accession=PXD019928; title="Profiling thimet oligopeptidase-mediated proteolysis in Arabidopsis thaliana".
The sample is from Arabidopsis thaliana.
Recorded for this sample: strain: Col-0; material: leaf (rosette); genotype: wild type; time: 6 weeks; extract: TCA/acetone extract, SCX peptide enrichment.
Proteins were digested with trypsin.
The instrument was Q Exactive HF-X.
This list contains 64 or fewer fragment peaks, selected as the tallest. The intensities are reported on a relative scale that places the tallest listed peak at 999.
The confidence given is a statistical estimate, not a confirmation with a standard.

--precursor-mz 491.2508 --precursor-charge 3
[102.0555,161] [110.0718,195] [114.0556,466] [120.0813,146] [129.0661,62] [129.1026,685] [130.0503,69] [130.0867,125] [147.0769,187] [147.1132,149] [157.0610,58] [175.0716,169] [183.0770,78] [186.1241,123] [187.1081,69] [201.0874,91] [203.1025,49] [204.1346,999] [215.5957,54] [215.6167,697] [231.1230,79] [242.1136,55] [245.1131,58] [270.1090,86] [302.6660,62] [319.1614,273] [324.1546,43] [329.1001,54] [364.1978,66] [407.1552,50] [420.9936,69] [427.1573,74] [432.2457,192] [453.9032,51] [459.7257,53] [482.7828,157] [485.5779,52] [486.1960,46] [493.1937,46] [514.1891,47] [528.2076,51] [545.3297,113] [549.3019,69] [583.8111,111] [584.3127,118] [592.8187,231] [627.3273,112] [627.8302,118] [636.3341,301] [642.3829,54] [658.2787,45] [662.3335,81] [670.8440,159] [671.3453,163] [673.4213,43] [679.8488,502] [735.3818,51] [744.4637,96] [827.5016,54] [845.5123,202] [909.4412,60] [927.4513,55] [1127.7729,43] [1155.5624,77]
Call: (+42.01)-ASSSDHTAKIIDGK (99%)
Elemental formula: C61H102N18O24; Calculated monoisotopic mass: 1470.7314 Da; Mass error: -0.6 ppm; Matched intensity: 72%; Cleavages seen: 12 of 13; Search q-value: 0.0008; Order not shown by the fragments: D5-H6
Peak annotations:
110.0718 imm H
114.0556 b1
129.1026 y1-H2O
130.0867 y1-NH3
147.0769 int. SS-CO
147.1132 y1
157.0610 int. SS-H2O
175.0716 int. SS
183.0770 b2-H2O
186.1241 y2-H2O
187.1081 y2-NH3
201.0874 b2
204.1346 y2
270.1090 b3-H2O
319.1614 y3
427.1573 int. SSDH
432.2457 y4
482.7828 y9-H2O 2+
485.5779 prec-NH3 3+
545.3297 y5
549.3019 y10 2+
583.8111 y11-H2O 2+
584.3127 y11-H2O 2+ M+1
592.8187 y11 2+
627.3273 y12-H2O 2+
627.8302 y12-H2O 2+ M+1
636.3341 y12 2+
670.8440 y13-H2O 2+
671.3453 y13-H2O 2+ M+1
673.4213 y6
679.8488 y13 2+
744.4637 y7
827.5016 y8-H2O
845.5123 y8